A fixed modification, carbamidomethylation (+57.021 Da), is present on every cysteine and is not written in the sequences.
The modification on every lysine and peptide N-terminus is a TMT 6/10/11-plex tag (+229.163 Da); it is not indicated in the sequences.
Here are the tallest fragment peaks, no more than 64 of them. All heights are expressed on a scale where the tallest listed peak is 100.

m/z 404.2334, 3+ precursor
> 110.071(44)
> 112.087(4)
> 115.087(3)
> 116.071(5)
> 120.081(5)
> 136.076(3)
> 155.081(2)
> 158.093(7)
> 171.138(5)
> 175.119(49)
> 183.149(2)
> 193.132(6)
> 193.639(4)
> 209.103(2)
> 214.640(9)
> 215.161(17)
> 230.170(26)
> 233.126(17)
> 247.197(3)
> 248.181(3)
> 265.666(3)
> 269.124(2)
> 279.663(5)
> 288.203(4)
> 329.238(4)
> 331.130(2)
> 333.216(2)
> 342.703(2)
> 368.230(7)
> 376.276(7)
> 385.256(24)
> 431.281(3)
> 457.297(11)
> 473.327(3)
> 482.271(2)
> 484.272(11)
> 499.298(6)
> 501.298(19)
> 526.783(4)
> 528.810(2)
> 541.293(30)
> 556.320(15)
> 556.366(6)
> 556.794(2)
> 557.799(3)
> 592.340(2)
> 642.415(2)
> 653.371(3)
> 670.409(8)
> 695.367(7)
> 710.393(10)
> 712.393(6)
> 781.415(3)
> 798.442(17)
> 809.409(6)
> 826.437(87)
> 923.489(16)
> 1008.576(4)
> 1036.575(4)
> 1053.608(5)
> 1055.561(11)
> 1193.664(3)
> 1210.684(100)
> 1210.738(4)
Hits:
  RDGPGNPLR (99%)
Modified residues: only the fixed ones
Elemental formula: C48[13C]4H88N17[15N]O15
Monoisotopic mass: 1209.6781 Da
Error: +0.2 ppm
Intensity explained: 70%
Backbone bonds with an ion: 8 of 8
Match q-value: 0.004
From protein: Ubiquitin carboxyl-terminal hydrolase 7 (USP7, Q93009)
Position in protein: 846-854
Taxon: Homo sapiens
Cleavage: one end was not made by the enzyme
Fragment assignments: 175.12 is y1; 288.20 is y2; 385.26 is y3; 193.13 is y3^2+; 499.30 is y4; 556.32 is y5; 653.37 is y6; 710.39 is y7; 193.64 is b1^2+; 501.30 is b2; 279.66 is b3^2+; 712.39 is b5; 826.44 is b6; 923.49 is b7; 1036.58 is b8; 158.09 is y1-NH3; 368.23 is y3-NH3; 482.27 is y4-NH3; 484.27 is b2-NH3; 541.29 is b3-NH3; 695.37 is b5-NH3; 809.41 is b6-NH3; 798.44 is a6; 1008.58 is a8; 1210.68 is precursor; 155.08 is int. GP; 269.12 is int. PGN; 112.09 is imm(R-NH3); 230.17 is cleaved tag

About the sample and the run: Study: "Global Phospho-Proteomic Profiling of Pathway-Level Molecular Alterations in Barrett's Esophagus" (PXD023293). Sample: Homo sapiens. Conditions of this sample: material: esophageal biopsy; multiplexed: Barrett's esophagus, paired adjacent normal and non-Barrett's control biopsies. The protease here was trypsin. The experiment used Q Exactive HF-X as its mass spectrometer. The peak lists were processed by MaxQuant, which moves fragments of known charge to their 1+ m/z.